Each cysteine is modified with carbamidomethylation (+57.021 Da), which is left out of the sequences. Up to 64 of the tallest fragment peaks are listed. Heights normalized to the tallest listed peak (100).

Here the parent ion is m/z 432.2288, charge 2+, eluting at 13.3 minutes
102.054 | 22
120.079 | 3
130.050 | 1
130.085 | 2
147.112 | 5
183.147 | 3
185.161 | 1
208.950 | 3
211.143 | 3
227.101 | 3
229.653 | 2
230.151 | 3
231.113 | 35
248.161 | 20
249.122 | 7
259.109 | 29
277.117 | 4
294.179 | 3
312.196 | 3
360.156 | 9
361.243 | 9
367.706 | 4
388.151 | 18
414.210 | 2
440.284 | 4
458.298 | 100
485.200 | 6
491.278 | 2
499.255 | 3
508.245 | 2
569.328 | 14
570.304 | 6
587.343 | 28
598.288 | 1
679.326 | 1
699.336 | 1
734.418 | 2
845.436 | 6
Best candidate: EFEPLTK
Posterior probability: 99%
Modifications: none; Molecular formula: C40H62N8O13; Theoretical neutral mass: 862.4436 Da; Precursor mass error: -0.7 ppm; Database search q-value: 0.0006; Observed mass: 862.443 Da; Residues whose order the peaks leave open: none
Fragment matches:
| m/z | ion |
|---|---|
| 102.054 | a1 |
| 120.079 | imm F |
| 130.085 | y1-NH3 |
| 147.112 | y1 |
| 211.143 | internal PL |
| 227.101 | internal EP |
| 229.653 | y4^2 |
| 230.151 | y2-H2O |
| 248.161 | y2 |
| 249.122 | a2 |
| 259.109 | b2-H2O |
| 277.117 | b2 |
| 294.179 | y5^2 |
| 361.243 | y3 |
| 367.706 | y6^2 |
| 388.151 | b3-H2O |
| 440.284 | y4-H2O |
| 458.298 | y4 |
| 485.200 | b4-H2O |
| 569.328 | y5-H2O |
| 570.304 | y5-NH3 |
| 587.343 | y5 |
| 598.288 | b5-H2O |
| 699.336 | b6-H2O |
| 734.418 | y6 |

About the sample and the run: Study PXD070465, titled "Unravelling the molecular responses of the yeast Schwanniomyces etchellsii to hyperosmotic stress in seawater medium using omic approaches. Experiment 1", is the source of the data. Sample details: organism: Schwanniomyces etchellsii; strain: CECT 11406; material: yeast cells. The protease here was trypsin. Source instrument: TripleTOF 6600+.